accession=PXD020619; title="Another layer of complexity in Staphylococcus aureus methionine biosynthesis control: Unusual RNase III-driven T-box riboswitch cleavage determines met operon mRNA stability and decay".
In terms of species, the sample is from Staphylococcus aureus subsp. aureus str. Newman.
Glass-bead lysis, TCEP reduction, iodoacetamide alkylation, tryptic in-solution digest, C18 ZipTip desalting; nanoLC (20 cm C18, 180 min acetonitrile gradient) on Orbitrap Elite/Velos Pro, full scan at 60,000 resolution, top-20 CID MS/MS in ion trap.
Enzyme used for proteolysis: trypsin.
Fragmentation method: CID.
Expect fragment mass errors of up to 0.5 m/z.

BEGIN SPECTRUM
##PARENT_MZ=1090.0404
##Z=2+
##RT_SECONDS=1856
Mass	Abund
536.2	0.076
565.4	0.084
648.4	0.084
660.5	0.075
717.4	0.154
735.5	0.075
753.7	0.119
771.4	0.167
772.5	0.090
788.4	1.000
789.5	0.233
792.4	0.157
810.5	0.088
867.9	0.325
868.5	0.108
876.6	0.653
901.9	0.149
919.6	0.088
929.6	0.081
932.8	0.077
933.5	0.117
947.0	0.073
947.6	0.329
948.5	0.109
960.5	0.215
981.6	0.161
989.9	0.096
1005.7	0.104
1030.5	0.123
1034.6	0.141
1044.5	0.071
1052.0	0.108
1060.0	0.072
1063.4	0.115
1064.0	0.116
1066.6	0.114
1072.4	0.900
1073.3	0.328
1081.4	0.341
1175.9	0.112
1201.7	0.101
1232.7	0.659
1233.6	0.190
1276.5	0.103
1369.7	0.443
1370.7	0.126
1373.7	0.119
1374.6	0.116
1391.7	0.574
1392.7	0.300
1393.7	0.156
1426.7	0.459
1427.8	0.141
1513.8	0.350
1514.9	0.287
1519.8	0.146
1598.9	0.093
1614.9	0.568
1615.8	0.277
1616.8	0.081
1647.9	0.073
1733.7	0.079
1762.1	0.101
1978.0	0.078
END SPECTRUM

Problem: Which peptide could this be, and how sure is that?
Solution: ISNIHTSGHGSQGDQQLMLR
Estimated probability: 0.99

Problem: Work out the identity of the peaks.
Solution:
* 565.4 = b5
* 648.4 = b6-H2O
* 660.5 = y5
* 735.5 = b7-H2O
* 788.4 = y6
* 789.5 = y6 M+1
* 792.4 = b8-H2O
* 810.5 = b8
* 876.6 = y16++
* 919.6 = a9
* 929.6 = b9-H2O
* 932.8 = y17++
* 947.6 = b9
* 948.5 = b9 M+1
* 960.5 = y8
* 1081.4 = precursor-H2O++
* 1232.7 = y11
* 1233.6 = y11 M+1
* 1276.5 = b13
* 1369.7 = y12
* 1370.7 = y12 M+1
* 1373.7 = b14-H2O
* 1374.6 = b14-H2O M+1
* 1391.7 = b14
* 1392.7 = b14 M+1
* 1426.7 = y13
* 1427.8 = y13 M+1
* 1513.8 = y14
* 1514.9 = y14 M+1
* 1519.8 = b15
* 1614.9 = y15
* 1615.8 = y15 M+1
* 1647.9 = b16

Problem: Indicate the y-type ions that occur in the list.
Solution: y5, y6, y8, y11, y12, y13, y14, y15, y16 and y17.

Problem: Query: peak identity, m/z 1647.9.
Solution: The peak at m/z 1647.9 is b16: the first 16 residues (ISNIHTSGHGSQGDQQ), charge 1+.

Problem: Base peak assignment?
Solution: m/z 788.4 = y6; the last 6 residues (QQLMLR), charge 1+.